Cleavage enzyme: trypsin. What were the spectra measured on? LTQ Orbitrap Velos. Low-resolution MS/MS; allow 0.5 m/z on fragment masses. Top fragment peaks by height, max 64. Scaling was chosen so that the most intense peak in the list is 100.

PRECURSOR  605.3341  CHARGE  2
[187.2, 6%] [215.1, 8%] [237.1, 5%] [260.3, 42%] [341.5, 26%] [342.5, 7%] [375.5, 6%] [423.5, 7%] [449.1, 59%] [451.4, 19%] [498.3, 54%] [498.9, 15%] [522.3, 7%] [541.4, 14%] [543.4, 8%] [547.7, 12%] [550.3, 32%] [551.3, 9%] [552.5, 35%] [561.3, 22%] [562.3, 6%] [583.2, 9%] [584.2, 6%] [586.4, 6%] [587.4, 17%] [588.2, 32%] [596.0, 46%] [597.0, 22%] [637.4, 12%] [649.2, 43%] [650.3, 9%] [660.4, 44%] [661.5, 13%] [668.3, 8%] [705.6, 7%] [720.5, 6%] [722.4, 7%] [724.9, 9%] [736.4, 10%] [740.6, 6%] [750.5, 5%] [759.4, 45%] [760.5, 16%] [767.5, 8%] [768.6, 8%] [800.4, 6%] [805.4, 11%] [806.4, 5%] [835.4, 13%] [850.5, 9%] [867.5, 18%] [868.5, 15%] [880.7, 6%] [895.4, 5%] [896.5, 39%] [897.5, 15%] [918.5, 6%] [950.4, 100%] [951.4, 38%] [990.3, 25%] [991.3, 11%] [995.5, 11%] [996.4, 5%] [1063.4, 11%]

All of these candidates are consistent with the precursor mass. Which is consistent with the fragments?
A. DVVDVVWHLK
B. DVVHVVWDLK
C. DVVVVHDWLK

DVVHVVWDLK, choice B.

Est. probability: 99%
Annotated peaks:
187.2,a2
215.1,b2
260.3,y2
375.5,y3
449.1,y7(2+)
451.4,b4
498.3,y8(2+)
522.3,a5
543.4,y4-H2O
550.3,b5
551.3,b5 isotope
561.3,y4
562.3,y4 isotope
596.0,precursor-H2O(2+)
649.2,b6
650.3,b6 isotope
660.4,y5
661.5,y5 isotope
759.4,y6
760.5,y6 isotope
835.4,b7
896.5,y7
897.5,y7 isotope
950.4,b8
951.4,b8 isotope
995.5,y8
996.4,y8 isotope
1063.4,b9